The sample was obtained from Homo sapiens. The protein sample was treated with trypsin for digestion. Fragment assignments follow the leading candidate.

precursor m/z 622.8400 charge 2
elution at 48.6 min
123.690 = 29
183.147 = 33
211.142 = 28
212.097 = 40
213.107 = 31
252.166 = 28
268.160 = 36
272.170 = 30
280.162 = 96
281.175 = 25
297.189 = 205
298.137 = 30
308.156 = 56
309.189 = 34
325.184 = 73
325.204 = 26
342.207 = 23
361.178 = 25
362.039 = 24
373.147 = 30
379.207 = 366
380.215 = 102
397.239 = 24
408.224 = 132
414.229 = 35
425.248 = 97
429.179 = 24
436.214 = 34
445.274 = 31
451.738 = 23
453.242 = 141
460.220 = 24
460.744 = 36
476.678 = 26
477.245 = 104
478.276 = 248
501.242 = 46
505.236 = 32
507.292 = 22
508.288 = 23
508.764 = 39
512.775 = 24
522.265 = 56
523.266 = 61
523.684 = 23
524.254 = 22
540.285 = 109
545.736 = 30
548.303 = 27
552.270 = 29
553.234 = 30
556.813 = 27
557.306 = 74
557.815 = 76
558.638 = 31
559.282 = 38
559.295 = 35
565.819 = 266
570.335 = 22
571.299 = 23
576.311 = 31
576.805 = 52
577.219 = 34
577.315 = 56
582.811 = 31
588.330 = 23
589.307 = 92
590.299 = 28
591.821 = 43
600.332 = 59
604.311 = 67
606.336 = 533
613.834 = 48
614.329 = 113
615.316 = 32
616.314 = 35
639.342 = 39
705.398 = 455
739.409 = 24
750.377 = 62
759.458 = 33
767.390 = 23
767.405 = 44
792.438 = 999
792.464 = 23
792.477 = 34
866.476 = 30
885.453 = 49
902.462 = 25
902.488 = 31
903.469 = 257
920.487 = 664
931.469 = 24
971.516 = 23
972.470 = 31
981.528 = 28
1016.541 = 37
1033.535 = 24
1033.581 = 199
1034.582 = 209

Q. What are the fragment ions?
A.
y3 +FGR 379.207
y4 +V 478.276
y5 +Q 606.336
y6 +V 705.398
y7 +S 792.438
y8 +Q 920.487
y8^2+ 460.744
y9 +L 1033.581
y10^2+ +P 565.819
b3 +[Carbamidomethyl]-GPL 325.184
b4 +Q 453.242
b5 +S 540.285
b6 +V 639.342
b7 +Q 767.405
b8 +V 866.476
y5-NH3 589.307
y8-H2O 902.488
y8-NH3 903.469
y8-H2O^2+ 451.738
y9-NH3 1016.541
y9-H2O^2+ 508.288
y10-H2O^2+ 556.813
y10-NH3^2+ 557.306
b4-NH3 436.214
b5-H2O 522.265
b7-NH3 750.377
a3 297.189
a4 425.248
a7 739.409
parent-H2O^2+ 613.834
parent-NH3^2+ 614.329
internal PL-CO 183.147
internal PL 211.142
y9 M+1 1034.582

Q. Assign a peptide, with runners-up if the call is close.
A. [Carbamidomethyl]-GPLQSVQVFGR
Certainty: probable, 90%

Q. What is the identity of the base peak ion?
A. The peak at m/z 792.438 is assigned to y7, which represents the last 7 residues (SVQVFGR), charge 1+.

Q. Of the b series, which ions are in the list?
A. b3, b4, b5, b6, b7 and b8.